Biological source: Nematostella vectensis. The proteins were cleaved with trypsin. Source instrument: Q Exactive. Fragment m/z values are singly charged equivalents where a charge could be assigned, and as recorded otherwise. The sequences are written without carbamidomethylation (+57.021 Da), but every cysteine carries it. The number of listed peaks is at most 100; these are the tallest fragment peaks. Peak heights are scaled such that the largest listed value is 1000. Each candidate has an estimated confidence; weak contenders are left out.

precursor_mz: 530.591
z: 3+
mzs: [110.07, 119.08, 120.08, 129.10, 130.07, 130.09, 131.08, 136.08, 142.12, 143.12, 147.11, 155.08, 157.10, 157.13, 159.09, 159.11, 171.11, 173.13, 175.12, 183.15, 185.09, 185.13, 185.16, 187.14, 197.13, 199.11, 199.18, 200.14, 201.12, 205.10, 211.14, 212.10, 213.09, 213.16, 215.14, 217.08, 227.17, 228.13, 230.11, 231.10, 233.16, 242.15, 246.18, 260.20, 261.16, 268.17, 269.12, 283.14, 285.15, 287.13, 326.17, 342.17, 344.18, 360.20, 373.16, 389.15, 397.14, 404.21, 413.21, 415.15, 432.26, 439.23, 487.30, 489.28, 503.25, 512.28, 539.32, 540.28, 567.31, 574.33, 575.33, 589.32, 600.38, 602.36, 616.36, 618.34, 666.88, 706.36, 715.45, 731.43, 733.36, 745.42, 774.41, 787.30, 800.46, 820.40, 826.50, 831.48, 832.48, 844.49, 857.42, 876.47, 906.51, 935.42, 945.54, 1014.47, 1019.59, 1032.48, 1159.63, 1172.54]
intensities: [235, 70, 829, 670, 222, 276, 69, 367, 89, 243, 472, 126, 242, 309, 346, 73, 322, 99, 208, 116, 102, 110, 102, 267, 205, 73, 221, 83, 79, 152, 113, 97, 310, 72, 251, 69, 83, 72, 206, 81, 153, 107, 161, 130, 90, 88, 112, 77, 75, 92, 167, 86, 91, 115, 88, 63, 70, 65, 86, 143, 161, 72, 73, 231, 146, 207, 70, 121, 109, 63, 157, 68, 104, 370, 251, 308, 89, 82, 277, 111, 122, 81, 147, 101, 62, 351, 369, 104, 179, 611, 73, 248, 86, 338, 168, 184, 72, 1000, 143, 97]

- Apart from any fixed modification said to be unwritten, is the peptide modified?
  No modification to report.

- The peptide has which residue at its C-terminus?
  K, that is, lysine.

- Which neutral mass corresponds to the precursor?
  By the relation M = (m/z − 1.00728) × 3, M is 1588.751 Da.

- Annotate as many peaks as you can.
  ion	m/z
y1-H2O	129.10
y1-NH3	130.09
a2	143.12
y1	147.11
immonium W	159.09
b2	171.11
y2	246.18
internal-TQG-H2O	269.12
internal-TQG	287.13
internal-SDW	389.15
internal-PDSD	415.15
y3	432.26
b5-H2O	439.23
b6-H2O	540.28
y4	618.34
y5	733.36
internal-PDSDWW	787.30
y6	820.40
y7	935.42
y8-H2O	1014.47
y8	1032.48
y10-H2O	1172.54

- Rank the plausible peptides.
  VATQGTPDSDWWVK - 99%

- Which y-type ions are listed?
  y1, y2, y3, y4, y5, y6, y7 and y8.

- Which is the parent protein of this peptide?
  Uncharacterized protein (NEMVEDRAFT_v1g247592, A7SV43), residues 560 to 573.

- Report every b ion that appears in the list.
  b2.